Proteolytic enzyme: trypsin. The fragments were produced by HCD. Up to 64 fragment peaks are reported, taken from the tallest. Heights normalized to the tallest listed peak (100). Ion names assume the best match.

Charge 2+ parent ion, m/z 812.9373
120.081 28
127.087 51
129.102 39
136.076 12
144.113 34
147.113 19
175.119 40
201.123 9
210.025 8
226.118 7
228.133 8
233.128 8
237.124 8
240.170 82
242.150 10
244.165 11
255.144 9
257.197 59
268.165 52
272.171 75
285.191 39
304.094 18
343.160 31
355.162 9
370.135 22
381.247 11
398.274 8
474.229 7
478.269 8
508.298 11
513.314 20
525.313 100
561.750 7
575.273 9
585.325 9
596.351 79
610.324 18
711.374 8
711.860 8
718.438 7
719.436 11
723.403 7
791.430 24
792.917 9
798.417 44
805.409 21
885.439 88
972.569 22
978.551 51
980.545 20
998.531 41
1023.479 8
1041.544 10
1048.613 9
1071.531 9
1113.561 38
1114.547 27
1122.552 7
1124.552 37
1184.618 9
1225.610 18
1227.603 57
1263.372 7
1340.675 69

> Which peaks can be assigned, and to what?
y1 +R	175.119
y2 +P	272.171
y5 +PGV	525.313
y6 +A	596.351
y7 +D	711.374
y8 +S	798.417
y9 +S	885.439
y10 +L	998.531
y11 +D	1113.561
y12 +N	1227.603
y13 +L	1340.675
b2 +(carb)-KI	285.191
b3 +L	398.274
y2-NH3	255.144
b2-NH3	268.165
b3-NH3	381.247
b5-NH3	610.324
b6-NH3	723.403
a1	144.113
a2	257.197
int LS	201.123
int APG	226.118
int LN	228.133
int LND	343.160

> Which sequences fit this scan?
(carb)-KILNDLSSDAPGVPR
Confidence: very strong, 99%

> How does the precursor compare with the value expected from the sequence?
The m/z should be 812.9363 in theory, so the error is +1.2 ppm.

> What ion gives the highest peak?
Assignment for m/z 525.313: y5, i.e. the last 5 residues (PGVPR), charge 1+.

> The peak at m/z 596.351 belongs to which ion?
It is y6 at m/z 596.351: the last 6 residues (APGVPR), charge 1+.

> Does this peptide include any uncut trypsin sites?
The enzyme failed to cut after K1, giving a count of 1.